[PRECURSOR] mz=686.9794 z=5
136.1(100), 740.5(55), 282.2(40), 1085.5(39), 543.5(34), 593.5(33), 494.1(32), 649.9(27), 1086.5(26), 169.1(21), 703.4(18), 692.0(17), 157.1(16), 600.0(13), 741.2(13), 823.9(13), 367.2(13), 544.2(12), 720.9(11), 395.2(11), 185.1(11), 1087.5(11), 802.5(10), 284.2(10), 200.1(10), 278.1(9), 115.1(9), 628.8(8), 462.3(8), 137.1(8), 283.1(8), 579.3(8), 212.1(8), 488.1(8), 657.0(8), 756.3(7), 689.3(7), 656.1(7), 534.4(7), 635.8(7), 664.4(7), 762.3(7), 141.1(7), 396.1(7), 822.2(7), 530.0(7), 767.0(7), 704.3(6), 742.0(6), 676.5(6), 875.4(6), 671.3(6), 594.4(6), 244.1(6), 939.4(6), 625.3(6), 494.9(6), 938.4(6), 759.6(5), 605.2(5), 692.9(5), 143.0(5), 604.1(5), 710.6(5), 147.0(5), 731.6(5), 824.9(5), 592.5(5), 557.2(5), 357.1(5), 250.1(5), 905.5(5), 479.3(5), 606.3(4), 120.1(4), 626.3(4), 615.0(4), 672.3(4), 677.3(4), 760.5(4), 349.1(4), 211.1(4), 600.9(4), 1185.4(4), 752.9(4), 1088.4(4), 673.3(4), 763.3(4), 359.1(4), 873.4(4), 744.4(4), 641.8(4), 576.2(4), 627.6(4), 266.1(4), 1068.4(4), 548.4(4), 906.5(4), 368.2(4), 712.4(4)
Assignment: AAPNFSQVHLYVLAYNYPALLPILHDLIHK
Est. probability: 99%
PTMs: none
Calculated mass: 3429.8602 Da
Matched intensity: 36%
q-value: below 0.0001
Protein match: Integrator complex subunit 6 (IntS6, Q9W485)
Location: 387-416
Organism: Drosophila melanogaster
Annotated peaks: {"115.1": "a2", "120.1": "immonium F", "136.1": "immonium Y", "143.0": "b2", "147.0": "y1", "212.1": "a3", "284.2": "y2", "543.5": "y9^2", "600.0": "y10^2", "625.3": "y5", "692.0": "y12^2", "720.9": "b13^2", "740.5": "y13^2", "744.4": "y6-18", "762.3": "y6", "763.3": "y6 13C", "875.4": "y7", "1085.5": "y9", "1086.5": "y9 13C"}

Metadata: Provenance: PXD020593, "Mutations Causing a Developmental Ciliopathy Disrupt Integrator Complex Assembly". Species in the dataset: Drosophila melanogaster and Homo sapiens. Sample conditions: strain: S2. Cleaved with trypsin. The instrument was Orbitrap Fusion. Fragments were measured at unit resolution, so match them within 0.5 m/z.